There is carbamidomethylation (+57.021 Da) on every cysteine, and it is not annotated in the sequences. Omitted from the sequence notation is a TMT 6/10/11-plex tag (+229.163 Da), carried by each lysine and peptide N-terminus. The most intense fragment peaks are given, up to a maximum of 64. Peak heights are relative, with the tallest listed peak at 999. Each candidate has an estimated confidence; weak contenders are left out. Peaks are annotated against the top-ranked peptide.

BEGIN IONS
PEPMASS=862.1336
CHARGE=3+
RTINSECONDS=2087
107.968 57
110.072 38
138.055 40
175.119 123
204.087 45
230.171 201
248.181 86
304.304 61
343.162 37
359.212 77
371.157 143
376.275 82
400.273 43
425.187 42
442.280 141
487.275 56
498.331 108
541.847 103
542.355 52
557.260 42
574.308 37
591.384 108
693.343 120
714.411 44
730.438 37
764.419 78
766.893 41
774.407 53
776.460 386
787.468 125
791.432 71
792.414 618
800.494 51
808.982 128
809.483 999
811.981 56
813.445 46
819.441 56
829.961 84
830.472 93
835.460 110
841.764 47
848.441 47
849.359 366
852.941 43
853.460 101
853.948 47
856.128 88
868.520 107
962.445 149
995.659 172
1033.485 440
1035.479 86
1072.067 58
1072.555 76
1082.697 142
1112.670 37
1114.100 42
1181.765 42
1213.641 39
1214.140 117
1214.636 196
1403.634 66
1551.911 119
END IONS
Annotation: 175.119 [y1] | 442.280 [y4] | 400.273 [y5++] | 995.659 [y7] | 498.331 [y7++] | 1082.697 [y8] | 541.847 [y8++] | 1181.765 [y9] | 591.384 [y9++] | 1551.911 [y13] | 776.460 [y13++] | 811.981 [y14++] | 868.520 [y15++] | 359.212 [b1] | 487.275 [b2] | 574.308 [b3] | 849.359 [b5] | 962.445 [b6] | 1033.485 [b7] | 1403.634 [b11] | 1072.067 [b16++] | 856.128 [parent-H2O+++] | 371.157 [internal PSGE] | 557.260 [internal PSGEVS] | 230.171 [tag ion]
Peptide call: EQSCDLAPSGEVSPVKPLGR, 99%
Modified residues: only the fixed ones
Precursor mass error: +2.2 ppm
Intensity explained: 45%
Bond coverage: 12 of 19
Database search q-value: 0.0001
Measured neutral mass: 2583.379 Da

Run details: Taxonomy: Rattus norvegicus. Experimental condition: material: adenohypophysis; multiplexed conditions: negative control and GnRH (gonadorelin) treated. enzyme=trypsin. MS/MS on Q Exactive HF, fragmentation by HCD.